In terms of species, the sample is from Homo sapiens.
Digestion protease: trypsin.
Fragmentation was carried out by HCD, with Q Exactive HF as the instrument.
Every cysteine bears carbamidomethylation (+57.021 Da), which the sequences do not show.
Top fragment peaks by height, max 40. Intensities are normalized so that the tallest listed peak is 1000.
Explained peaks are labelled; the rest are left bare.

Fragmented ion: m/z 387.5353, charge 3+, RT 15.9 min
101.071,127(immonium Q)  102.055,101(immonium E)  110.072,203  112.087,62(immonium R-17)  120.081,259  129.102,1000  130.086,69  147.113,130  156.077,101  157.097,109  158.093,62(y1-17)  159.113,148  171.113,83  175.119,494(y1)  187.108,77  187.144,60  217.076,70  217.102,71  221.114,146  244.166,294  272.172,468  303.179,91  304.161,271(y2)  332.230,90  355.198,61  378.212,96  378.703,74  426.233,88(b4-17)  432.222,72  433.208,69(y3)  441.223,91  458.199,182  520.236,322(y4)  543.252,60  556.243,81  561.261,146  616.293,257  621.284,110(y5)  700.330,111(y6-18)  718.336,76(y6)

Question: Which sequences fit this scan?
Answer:
#1 KSVQPTSEER	99%